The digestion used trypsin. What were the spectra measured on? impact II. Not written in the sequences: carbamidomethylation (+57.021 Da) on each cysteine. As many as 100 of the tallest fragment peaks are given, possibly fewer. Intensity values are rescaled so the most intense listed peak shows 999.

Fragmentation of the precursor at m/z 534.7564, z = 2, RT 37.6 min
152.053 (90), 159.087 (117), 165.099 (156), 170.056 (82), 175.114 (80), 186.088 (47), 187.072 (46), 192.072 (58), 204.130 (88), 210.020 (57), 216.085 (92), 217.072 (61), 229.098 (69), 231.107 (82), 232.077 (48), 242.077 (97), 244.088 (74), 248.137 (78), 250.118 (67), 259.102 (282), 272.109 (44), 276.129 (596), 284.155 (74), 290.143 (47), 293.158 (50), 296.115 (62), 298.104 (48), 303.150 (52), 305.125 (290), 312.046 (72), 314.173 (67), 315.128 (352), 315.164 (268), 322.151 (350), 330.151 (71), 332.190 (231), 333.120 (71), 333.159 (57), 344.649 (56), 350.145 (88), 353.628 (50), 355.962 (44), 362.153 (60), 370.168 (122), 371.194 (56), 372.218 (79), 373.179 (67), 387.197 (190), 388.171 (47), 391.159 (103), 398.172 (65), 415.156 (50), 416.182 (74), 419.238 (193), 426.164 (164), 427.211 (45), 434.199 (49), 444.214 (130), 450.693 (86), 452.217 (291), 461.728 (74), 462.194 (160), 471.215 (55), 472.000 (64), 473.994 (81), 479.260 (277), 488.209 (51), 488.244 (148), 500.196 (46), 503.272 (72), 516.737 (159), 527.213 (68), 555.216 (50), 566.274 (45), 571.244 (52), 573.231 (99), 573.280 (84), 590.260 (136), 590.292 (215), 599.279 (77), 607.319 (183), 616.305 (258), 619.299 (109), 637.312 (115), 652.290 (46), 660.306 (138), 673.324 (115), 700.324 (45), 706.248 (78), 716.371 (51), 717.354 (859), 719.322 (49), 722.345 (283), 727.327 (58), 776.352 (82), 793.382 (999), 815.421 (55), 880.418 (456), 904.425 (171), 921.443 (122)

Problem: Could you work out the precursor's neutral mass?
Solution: By the relation M = (m/z − 1.00728) × 2, M is 1067.498 Da.

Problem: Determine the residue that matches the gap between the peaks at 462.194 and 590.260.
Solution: The distance between the peaks is 128.066, which fits the residue mass of glutamine (Q), 128.059.

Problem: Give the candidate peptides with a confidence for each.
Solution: FQADQFQGK
Conf.: 0.99
Other candidates: nothing close

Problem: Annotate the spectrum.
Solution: 204.13 y2 | 248.14 a2 | 276.13 b2 | 315.13 internal-QAD | 315.16 y3-NH3 | 330.15 b3-NH3 | 332.19 y3 | 391.16 internal-DQF | 434.20 a4 | 452.22 y8-H2O²⁺ | 462.19 b4 | 479.26 y4 | 573.23 b5-NH3 | 590.26 b5 | 590.29 y5-NH3 | 607.32 y5 | 719.32 b6-H2O | 722.35 y6 | 776.35 y7-NH3 | 793.38 y7 | 904.43 y8-NH3 | 921.44 y8

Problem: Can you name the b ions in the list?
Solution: b2, b4 and b5.

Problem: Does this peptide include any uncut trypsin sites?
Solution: None.

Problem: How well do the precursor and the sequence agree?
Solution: With a calculated m/z of 534.7591, the error comes to -5.0 ppm.